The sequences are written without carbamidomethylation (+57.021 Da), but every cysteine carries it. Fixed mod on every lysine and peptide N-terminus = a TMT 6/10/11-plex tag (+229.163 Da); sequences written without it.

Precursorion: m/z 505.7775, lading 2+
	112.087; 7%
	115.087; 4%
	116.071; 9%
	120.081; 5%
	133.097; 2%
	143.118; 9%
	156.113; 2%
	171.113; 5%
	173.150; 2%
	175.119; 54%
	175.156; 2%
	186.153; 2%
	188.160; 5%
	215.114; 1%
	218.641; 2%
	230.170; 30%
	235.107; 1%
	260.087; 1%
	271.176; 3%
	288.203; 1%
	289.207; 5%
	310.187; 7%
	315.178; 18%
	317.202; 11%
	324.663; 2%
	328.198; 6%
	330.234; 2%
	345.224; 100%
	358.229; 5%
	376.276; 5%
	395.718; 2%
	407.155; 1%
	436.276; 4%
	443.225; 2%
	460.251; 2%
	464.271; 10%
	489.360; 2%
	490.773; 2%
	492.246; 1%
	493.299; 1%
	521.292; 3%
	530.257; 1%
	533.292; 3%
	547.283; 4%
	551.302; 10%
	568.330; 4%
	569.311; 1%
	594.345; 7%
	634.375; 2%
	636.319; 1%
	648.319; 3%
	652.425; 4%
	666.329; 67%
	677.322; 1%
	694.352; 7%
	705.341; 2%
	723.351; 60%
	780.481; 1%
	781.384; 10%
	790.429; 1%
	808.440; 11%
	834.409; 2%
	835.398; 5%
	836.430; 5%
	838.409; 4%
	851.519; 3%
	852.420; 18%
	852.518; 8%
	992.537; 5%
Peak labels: {"y1": 175.119, "y2": 288.203, "y3": 345.224, "y4": 460.251, "y5": 547.283, "y6": 694.352, "b1": 317.202, "b2": 464.271, "b3": 551.302, "b4": 666.329, "b5": 723.351, "b6": 836.430, "y2-NH3": 271.176, "y3-NH3": 328.198, "y4-NH3": 443.225, "y5-NH3": 530.257, "y6-NH3": 677.322, "b3-H2O": 533.292, "b4-H2O": 648.319, "b5-H2O": 705.341, "a1": 289.207, "a2": 436.276, "a6": 808.440, "internal GI-CO": 143.118, "internal GI": 171.113, "internal FS": 235.107, "internal SDG": 260.087, "internal FSDG": 407.155, "imm(R-NH3)": 112.087, "imm(F)": 120.081, "cleaved tag": 230.170}
Call: SFSDGIR 99%
Chemical formula: C41[13C]4H72N11[15N]O14; Theoretical neutral mass: 1009.5395 Da; Cleavages seen: 6 of 6; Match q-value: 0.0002

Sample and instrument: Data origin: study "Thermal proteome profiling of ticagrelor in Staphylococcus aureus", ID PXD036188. Source species: Staphylococcus aureus. Conditions of this sample: tmt mix: ticagrelor doses and temperatures (2D thermal proteome profiling). Peptides were produced with trypsin as the protease. For these measurements the instrument was Q Exactive.